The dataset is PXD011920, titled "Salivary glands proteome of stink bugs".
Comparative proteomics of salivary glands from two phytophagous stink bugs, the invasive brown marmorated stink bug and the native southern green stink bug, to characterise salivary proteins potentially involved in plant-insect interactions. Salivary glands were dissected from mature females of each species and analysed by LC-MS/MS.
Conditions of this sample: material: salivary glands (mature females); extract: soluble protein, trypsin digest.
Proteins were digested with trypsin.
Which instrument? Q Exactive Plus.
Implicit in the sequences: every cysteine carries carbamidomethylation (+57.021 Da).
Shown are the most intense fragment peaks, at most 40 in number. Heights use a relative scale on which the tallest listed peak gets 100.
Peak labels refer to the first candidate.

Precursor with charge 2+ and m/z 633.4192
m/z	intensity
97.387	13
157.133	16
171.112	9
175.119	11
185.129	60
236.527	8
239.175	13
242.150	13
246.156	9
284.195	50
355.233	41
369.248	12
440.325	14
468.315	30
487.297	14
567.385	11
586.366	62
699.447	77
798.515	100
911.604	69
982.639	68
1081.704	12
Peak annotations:
175.119	y1
246.156	y2
487.297	y4
586.366	y5
699.447	y6
798.515	y7
911.604	y8
982.639	y9
1081.704	y10
185.129	b2
284.195	b3
355.233	b4
468.315	b5
567.385	b6
157.133	a2
440.325	a5
171.112	int AV
242.150	int QL
Peptide: LAVALVLVQLAR
Match probability: 0.99
PTMs: none; Formula: C59H108N16O14; Precursor neutral mass: 1264.824 Da; Order not fixed by the main ion series: L1-A2, Q9-L10